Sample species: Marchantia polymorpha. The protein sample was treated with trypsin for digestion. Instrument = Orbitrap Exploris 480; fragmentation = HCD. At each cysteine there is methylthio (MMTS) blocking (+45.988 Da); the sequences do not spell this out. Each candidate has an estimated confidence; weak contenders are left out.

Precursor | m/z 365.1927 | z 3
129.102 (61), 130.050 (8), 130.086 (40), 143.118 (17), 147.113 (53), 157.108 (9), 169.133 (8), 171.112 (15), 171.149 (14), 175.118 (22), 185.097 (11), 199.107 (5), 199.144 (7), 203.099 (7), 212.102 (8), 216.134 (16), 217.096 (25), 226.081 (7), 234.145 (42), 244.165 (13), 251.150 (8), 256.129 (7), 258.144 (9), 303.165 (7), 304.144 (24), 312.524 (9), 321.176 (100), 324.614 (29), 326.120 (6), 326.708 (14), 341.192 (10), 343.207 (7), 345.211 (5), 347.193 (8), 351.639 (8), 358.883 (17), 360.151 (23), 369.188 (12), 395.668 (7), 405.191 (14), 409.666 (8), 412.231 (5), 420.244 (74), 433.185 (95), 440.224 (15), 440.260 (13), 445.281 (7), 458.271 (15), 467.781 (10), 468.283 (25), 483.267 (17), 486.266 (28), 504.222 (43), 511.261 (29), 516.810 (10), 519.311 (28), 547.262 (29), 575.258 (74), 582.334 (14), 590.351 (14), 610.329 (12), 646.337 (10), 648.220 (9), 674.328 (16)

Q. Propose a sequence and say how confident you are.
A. RM[Oxidation]EAAVVSSK [confident, 99%]

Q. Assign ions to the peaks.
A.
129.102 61 y1-H2O
130.050 8 ?
130.086 40 y1-NH3
143.118 17 int(AV-CO)
147.113 53 y1
157.108 9 ?
169.133 8 ?
171.112 15 int(AV)
171.149 14 int(VV-CO)
175.118 22 ?
185.097 11 ?
199.107 5 ?
199.144 7 int(VV)
203.099 7 ?
212.102 8 ?
216.134 16 y2-H2O
217.096 25 b3++
226.081 7 ?
234.145 42 y2
244.165 13 ?
251.150 8 ?
256.129 7 ?
258.144 9 ?
303.165 7 y3-H2O
304.144 24 b2
312.524 9 ?
321.176 100 y3
324.614 29 ?
326.120 6 ?
326.708 14 ?
341.192 10 ?
343.207 7 ?
345.211 5 ?
347.193 8 ?
351.639 8 ?
358.883 17 ?
360.151 23 ?
369.188 12 b3-CH4SO
395.668 7 ?
405.191 14 a3
409.666 8 ?
412.231 5 ?
420.244 74 y4
433.185 95 b3
440.224 15 b4-CH4SO
440.260 13 ?
445.281 7 ?
458.271 15 ?
467.781 10 ?
468.283 25 ?
483.267 17 ?
486.266 28 ?
504.222 43 b4
511.261 29 b5-CH4SO
516.810 10 ?
519.311 28 y5
547.262 29 a5
575.258 74 b5
582.334 14 ?
590.351 14 y6
610.329 12 b6-CH4SO
646.337 10 a6
648.220 9 ?
674.328 16 b6

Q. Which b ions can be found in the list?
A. b2, b3, b4, b5 and b6.

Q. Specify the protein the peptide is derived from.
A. non-specific serine/threonine protein kinase (AXG93_2528s1250, A0A176WNW1), residues 851 to 860 (not unique: other genes encoding it, 1).

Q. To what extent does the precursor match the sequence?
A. The theoretical m/z is 365.1939, which gives an error of -3.2 ppm.

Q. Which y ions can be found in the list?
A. y1, y2, y3, y4, y5 and y6.